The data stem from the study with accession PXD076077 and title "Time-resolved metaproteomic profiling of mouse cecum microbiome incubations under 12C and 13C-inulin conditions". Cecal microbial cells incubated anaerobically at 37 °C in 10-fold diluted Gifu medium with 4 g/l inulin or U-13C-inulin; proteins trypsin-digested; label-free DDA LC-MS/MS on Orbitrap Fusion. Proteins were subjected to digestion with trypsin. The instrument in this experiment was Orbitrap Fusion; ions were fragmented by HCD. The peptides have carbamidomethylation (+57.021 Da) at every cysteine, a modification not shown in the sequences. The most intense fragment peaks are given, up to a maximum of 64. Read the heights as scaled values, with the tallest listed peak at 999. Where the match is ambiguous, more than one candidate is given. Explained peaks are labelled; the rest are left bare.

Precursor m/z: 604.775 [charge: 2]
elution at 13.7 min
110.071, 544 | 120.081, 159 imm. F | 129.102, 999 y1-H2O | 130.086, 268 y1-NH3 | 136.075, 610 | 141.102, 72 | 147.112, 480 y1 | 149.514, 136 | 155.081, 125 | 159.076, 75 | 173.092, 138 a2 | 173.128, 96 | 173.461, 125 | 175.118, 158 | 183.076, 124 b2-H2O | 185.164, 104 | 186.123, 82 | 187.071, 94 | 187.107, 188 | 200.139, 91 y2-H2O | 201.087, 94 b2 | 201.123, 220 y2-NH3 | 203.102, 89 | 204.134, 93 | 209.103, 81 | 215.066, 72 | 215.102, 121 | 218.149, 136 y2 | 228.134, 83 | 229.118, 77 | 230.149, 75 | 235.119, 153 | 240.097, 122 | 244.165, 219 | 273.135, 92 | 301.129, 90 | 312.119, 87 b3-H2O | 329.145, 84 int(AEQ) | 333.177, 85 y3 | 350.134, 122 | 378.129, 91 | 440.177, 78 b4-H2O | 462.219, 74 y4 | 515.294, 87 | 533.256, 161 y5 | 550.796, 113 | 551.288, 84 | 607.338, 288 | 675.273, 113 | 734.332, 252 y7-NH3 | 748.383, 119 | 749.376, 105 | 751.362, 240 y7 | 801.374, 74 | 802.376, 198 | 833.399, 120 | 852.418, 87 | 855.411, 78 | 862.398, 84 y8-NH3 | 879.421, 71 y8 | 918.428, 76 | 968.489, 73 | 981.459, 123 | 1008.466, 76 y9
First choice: EAEQFAAEDAK
Assignment confidence: very strong
Chemical formula: C51H77N13O21
Calculated mass: 1207.5357 Da
Bonds covered: 8 of 10
Observed mass: 1207.535 Da
Stretches of unproven order: E1-A2, F5-A6